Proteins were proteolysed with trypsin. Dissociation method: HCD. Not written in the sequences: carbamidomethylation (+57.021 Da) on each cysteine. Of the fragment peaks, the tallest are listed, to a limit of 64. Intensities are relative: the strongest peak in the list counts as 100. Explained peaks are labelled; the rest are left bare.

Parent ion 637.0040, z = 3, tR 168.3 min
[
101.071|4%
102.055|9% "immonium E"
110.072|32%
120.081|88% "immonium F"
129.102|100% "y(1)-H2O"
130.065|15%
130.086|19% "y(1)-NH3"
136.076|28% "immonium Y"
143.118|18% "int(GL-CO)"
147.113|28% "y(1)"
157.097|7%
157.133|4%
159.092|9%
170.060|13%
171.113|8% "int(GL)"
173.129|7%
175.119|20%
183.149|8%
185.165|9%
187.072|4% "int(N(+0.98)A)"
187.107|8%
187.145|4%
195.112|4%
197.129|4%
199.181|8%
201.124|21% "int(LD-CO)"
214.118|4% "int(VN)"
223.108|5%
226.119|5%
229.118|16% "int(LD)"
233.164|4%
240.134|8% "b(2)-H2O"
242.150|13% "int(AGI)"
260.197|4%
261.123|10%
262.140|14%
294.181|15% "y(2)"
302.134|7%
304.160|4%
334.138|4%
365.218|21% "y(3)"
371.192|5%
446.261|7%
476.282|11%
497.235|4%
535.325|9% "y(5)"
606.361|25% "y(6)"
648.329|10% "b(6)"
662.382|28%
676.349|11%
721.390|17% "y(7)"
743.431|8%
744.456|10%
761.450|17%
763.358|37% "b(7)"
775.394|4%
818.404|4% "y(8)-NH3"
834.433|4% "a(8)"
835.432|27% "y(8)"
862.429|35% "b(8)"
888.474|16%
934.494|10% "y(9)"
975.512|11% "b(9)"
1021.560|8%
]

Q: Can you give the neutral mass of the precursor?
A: Multiplying (m/z − 1.00728) by 3 gives a neutral mass of 1907.990 Da.

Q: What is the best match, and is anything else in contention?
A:
- KEYGGLDVLVNN(+0.98)AGIAFK (90%)

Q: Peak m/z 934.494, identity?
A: m/z 934.494: y(9), the last 9 residues (VNNAGIAFK), charge 1+.